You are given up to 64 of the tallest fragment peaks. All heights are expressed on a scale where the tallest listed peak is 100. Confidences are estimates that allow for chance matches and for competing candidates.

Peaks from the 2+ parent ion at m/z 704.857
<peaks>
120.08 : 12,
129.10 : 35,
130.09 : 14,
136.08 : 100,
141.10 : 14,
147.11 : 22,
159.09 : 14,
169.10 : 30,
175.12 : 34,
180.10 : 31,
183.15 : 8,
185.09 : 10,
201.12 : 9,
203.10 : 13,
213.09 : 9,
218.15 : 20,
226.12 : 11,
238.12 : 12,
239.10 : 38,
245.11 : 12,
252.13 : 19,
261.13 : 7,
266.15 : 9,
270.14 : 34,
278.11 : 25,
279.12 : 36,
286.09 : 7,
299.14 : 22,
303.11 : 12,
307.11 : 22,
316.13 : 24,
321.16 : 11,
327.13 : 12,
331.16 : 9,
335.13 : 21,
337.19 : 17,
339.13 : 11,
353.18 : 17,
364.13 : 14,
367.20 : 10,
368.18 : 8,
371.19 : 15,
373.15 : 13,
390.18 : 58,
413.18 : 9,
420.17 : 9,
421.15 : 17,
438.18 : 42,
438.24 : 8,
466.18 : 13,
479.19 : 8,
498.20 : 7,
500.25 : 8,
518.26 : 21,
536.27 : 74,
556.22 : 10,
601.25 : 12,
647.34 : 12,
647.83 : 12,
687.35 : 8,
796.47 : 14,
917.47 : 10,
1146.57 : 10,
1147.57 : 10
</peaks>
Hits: {"DGPDEVHQLTVAK": "70%"}
Precursor neutral mass: 1407.699 Da
Assigned peaks: 147.11: y(1) +K | 218.15: y(2) +A | 796.47: y(7) | 647.34: y(12)²⁺ | 129.10: y(1)-H2O | 130.09: y(1)-NH3 | 201.12: y(2)-NH3

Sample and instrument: Sample from Mus musculus. The sample: material: kidney mitochondrial membranes; genotype: wild type; health: healthy; time: age 4-5 weeks. The sample was digested using trypsin. The fragmentation method was HCD, and the measurements were made on Q Exactive HF.